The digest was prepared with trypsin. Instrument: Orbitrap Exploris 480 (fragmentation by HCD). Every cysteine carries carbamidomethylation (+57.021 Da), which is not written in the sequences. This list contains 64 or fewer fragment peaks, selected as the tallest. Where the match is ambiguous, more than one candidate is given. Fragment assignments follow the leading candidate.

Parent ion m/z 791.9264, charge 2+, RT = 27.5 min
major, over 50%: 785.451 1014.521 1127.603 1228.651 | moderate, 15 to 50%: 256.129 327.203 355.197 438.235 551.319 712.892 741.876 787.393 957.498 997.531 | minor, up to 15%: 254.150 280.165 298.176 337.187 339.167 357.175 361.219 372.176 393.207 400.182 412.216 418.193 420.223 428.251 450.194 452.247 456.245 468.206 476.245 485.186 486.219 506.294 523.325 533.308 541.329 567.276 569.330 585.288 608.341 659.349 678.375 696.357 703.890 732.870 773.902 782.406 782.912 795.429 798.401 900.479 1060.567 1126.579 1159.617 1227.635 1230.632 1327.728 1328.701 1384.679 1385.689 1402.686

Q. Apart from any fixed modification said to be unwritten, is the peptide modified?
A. No, nothing to report.

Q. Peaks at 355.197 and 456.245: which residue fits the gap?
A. Difference 101.048, in line with threonine (T) (residue mass 101.048).

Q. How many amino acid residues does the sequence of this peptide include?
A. It has 16 residues.

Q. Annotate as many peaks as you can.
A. 361.219 y3 +SVR | 476.245 y4 +D | 785.451 y7 +PLV | 900.479 y8 +D | 957.498 y9 +G | 1014.521 y10 +G | 1127.603 y11 +I | 1228.651 y12 +T | 1327.728 y13 +V | 712.892 y14^2 +P | 256.129 b3 +TGP | 355.197 b4 +V | 456.245 b5 +T | 569.330 b6 +I | 798.401 b9 +GGD | 703.890 y14-18^2 | 337.187 b4-18 | 438.235 b5-18 | 551.319 b6-18 | 608.341 b7-18 | 327.203 a4 | 428.251 a5 | 782.912 p-18^2 | 254.150 int. GPV | 280.165 int. PVT-18 | 298.176 int. PVT

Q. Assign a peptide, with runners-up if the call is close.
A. TGPVTIGGDPLVDSVR (99%)
Likely also present: ELEVQEIRFEEPEEEAPASGS/3 at m/z 792.37, with 372.176 b3 | 418.193 y5 | 997.531 b8 | 1402.686 b11